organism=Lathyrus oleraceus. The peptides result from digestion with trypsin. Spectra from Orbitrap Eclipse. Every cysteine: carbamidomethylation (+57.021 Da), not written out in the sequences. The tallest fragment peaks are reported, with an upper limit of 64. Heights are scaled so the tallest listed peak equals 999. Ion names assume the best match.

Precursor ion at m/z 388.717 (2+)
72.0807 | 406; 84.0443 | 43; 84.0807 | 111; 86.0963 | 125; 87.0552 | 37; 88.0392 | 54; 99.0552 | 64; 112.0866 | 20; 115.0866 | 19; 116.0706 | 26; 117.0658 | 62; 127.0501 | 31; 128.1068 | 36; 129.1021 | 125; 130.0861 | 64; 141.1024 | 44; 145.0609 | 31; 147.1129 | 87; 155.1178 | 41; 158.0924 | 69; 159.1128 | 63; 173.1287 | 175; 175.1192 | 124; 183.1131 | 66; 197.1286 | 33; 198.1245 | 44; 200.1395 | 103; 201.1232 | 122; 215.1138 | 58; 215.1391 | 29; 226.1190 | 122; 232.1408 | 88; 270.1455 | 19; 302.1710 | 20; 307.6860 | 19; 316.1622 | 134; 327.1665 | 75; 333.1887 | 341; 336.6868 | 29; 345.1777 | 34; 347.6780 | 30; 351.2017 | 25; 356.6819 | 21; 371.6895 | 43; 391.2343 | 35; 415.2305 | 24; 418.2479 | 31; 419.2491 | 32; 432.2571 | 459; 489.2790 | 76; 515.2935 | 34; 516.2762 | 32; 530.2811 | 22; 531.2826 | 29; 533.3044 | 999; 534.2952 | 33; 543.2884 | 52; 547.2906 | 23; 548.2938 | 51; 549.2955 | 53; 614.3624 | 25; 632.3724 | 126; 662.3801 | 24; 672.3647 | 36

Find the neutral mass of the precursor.
Multiplying (m/z − 1.00728) by 2 gives a neutral mass of 775.419 Da.

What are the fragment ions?
* 72.0807 = imm V
* 112.0866 = imm R-NH3
* 117.0658 = a2+
* 127.0501 = b2-H2O+
* 145.0609 = b2+
* 158.0924 = y1-NH3+
* 173.1287 = internal VT-CO
* 175.1192 = y1+
* 183.1131 = internal VT-H2O
* 201.1232 = internal VT
* 215.1138 = y2-NH3+
* 226.1190 = b3-H2O+
* 232.1408 = y2+
* 302.1710 = internal TVT
* 307.6860 = y6-H2O++
* 316.1622 = y3-NH3+
* 327.1665 = b4-H2O+
* 333.1887 = y3+
* 345.1777 = b4+
* 351.2017 = y7-H2O++
* 415.2305 = y4-NH3+
* 432.2571 = y4+
* 515.2935 = y5-H2O+
* 516.2762 = y5-NH3+
* 533.3044 = y5+
* 614.3624 = y6-H2O+
* 632.3724 = y6+

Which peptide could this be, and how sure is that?
GSVTVTGR
Probability correct: 0.99

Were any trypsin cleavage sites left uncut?
No missed sites.